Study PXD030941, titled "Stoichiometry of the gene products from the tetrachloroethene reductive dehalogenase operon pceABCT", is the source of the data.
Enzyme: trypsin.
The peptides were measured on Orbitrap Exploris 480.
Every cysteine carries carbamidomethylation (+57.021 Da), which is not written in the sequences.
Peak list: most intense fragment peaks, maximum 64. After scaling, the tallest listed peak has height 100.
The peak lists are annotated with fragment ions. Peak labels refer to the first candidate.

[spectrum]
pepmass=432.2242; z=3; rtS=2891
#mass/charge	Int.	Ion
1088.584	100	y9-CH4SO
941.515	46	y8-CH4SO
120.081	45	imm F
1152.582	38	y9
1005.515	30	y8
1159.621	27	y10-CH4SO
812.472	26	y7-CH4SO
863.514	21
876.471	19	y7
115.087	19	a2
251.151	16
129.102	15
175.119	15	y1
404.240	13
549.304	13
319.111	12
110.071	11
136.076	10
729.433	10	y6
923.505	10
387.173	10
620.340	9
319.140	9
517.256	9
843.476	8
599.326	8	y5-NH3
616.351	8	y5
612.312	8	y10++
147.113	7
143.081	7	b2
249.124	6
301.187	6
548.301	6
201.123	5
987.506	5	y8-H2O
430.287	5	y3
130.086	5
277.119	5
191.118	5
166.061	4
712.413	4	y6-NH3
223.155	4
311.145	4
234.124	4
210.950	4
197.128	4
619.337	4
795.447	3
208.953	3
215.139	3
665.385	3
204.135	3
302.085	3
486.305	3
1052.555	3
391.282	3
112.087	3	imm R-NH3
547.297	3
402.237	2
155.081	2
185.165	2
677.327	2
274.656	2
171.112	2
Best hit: AAFEM(+15.99)IGEVRR
Match confidence: high, 99%
Mods: oxidation on M5 | Chemical formula: C55H91N17O17S | Residues the ladder does not order: G7-E8, V9-R10